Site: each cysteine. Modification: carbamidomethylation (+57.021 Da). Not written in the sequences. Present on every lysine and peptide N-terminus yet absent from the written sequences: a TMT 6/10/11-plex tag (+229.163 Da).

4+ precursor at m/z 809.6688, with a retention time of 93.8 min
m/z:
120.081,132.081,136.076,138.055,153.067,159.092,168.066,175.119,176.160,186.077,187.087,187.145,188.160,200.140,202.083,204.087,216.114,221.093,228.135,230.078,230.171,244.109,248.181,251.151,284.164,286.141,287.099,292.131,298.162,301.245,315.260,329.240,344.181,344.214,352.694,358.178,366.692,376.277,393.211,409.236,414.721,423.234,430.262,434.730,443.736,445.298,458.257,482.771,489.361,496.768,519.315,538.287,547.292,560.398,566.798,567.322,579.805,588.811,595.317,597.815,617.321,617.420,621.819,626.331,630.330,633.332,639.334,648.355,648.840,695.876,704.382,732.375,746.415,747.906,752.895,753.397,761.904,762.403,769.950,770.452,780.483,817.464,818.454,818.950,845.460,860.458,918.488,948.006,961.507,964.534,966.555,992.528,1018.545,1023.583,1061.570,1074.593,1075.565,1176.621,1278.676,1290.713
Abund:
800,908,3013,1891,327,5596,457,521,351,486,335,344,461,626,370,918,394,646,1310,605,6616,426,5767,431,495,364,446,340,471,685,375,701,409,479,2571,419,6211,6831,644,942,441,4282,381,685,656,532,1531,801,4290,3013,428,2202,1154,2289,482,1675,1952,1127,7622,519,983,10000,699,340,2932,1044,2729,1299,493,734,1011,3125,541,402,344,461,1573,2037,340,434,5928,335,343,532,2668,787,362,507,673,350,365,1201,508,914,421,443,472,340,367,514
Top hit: NNHHLFTTTINLNSM[+15.9949]NDGWYGALK (secure, 99%)
PTMs: oxidation on M15
Elemental formula: C138[13C]8H221N37[15N]2O42S
Monoisotopic mass: 3234.6286 Da
Explained intensity: 72%
Bonds covered: 17 of 23
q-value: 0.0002
Protein match: Tight junction protein 1 (Tjp1, P39447)
Protein positions: 764-787
Protein's organism: Mus musculus
Order taken from the database: T9-N11, N13-D17
Fragment ions: Imm-F at 120.08; Imm-Y at 136.08; Imm-W at 159.09; IN-CO internal at 200.14; NS internal at 202.08; GW-CO internal at 216.11; YG internal at 221.09; IN internal at 228.14; ND internal at 230.08; tag ion at 230.17; GW internal at 244.11; HL internal at 251.15; NDG internal at 287.10; YGA internal at 292.13; b3 2+ at 298.16; b1 at 344.21; b4-NH3 2+ at 358.18; b4 2+ at 366.69; y1 at 376.28; b5-NH3 2+ at 414.72; b5 2+ at 423.23; a2 at 430.26; b2 at 458.26; y2 at 489.36; b6 2+ at 496.77; b7-H2O 2+ at 538.29; b7 2+ at 547.29; y3 at 560.40; a3 at 567.32; b8-H2O 2+ at 588.81; b3 at 595.32; b8 2+ at 597.82; y4 at 617.42; b9-H2O 2+ at 639.33; b10-H2O 2+ at 695.88; a4 at 704.38; b4 at 732.38; b11-H2O 2+ at 752.90; b11-NH3 2+ at 753.40; b11 2+ at 761.90; b11 2+ M+1 at 762.40; y5 at 780.48; a5 at 817.46; b12 2+ at 818.45; b12 2+ M+1 at 818.95; b5 at 845.46; a6 at 964.53; y6 at 966.56; b6 at 992.53; y7 at 1023.58; b7-H2O at 1075.57; b8-H2O at 1176.62

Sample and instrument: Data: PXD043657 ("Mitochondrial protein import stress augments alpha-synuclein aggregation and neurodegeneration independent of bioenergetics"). The biological material was derived from Mus musculus. Conditions of this sample: material: spinal cord, Triton X-100 insoluble fraction; extract: 0.5% Triton X-100 insoluble fraction. Proteolytic enzyme: trypsin. The mass spectrometer used for acquisition was Orbitrap Fusion Lumos.